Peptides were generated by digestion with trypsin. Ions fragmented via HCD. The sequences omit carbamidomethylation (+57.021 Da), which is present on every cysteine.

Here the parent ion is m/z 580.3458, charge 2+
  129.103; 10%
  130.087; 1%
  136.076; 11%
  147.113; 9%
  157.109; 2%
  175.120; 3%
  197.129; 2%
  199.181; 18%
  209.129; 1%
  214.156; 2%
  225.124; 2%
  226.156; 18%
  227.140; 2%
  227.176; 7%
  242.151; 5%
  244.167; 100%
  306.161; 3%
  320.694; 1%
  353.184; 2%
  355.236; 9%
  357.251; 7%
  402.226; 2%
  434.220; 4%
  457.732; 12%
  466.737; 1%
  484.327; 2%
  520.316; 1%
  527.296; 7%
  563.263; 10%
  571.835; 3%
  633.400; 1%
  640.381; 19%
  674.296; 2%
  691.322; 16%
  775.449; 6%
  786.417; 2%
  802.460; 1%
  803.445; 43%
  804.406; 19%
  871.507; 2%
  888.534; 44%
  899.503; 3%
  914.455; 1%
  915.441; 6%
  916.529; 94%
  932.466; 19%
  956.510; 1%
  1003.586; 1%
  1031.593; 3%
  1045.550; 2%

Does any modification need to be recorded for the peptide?
No modifications to list.

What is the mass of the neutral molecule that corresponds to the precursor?
Take the m/z, subtract 1.00728, multiply what remains by 2, and you get 1158.677 Da.

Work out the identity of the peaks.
[(244.167, "y2"), (916.529, "b7"), (888.534, "a7"), (803.445, "b6"), (640.381, "b5"), (226.156, "y2-H2O"), (136.076, "imm(Y)"), (129.103, "y1-H2O"), (147.113, "y1"), (357.251, "y3"), (527.296, "b4"), (775.449, "a6"), (242.151, "int. QL"), (571.835, "prec-NH3 2+"), (899.503, "b7-NH3"), (786.417, "b6-NH3"), (214.156, "int. QL-CO"), (402.226, "b6 2+"), (227.140, "y2-NH3"), (633.400, "y5"), (130.087, "y1-NH3"), (520.316, "y4"), (320.694, "b5 2+"), (1003.586, "y8")]

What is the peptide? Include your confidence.
RQLELYLPK
Confidence: 99%
Looks chimeric with: LLQLQEQMR/2 at m/z 579.82, with y1 175.120, b2 227.176, y2 306.161, b3 355.236, y3 434.220, y4 563.263, y5 691.322, y6 804.406, y7 932.466, y8 1045.550